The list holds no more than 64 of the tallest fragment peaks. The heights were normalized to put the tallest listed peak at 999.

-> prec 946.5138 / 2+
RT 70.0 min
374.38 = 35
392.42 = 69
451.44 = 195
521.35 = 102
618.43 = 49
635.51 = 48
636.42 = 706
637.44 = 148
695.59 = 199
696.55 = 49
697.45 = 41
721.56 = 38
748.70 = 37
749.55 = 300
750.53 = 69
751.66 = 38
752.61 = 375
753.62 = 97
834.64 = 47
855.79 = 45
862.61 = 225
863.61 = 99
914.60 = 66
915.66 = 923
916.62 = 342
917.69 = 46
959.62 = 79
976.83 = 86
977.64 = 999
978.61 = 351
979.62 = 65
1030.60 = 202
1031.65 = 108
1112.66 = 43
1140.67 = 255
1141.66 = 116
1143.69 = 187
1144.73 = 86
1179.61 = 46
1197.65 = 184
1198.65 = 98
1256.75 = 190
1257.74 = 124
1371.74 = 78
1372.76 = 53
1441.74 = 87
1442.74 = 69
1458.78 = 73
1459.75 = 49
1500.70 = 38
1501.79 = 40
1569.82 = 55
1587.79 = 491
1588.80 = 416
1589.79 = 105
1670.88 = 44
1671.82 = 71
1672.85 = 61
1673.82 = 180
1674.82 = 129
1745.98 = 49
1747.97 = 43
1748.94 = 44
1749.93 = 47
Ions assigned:
b1	392.42
y1	451.44
b2	521.35
b3-H2O	618.43
b3	636.42
b3 isotope	637.44
y3	695.59
y3 isotope	696.55
a4	721.56
b4	749.55
b4 isotope	750.53
y4	752.61
y4 isotope	753.62
a5	834.64
b5	862.61
b5 isotope	863.61
y5	915.66
y5 isotope	916.62
b6-H2O	959.62
b6	977.64
b6 isotope	978.61
y6	1030.60
y6 isotope	1031.65
a7	1112.66
b7	1140.67
b7 isotope	1141.66
y7	1143.69
y7 isotope	1144.73
b8-H2O	1179.61
b8	1197.65
b8 isotope	1198.65
y8	1256.75
y8 isotope	1257.74
y9	1371.74
y9 isotope	1372.76
b10	1441.74
b10 isotope	1442.74
First choice: [iTRAQ8plex]-SEDILDYGPFK[iTRAQ8plex]
Match confidence: 0.99
Modified residues: an iTRAQ 8-plex tag on the N-terminus and an iTRAQ 8-plex tag on K11; Chemical formula: C73[13C]14H134N18[15N]2O26; Calculated monoisotopic mass: 1891.0189 Da; Precursor error: -3.1 ppm; Explained intensity: 75%; Bond coverage: 9 of 10; From protein: Dolichyl-diphosphooligosaccharide--protein glycosyltransferase subunit 1 (Rpn1, P07153); Residues: 192-202; Precursor neutral mass: 1891.013 Da; Order not fixed by the main ion series: P9-F10

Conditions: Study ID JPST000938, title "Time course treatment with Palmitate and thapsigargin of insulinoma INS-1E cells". Species of origin: Rattus rattus. Sample conditions: material: INS-1E insulinoma cells; strain: INS-1E. Proteins were cut into peptides with trypsin. Instrument: LTQ Orbitrap Velos; fragmentation: CID. MS2 resolution: low (0.5 m/z tolerance).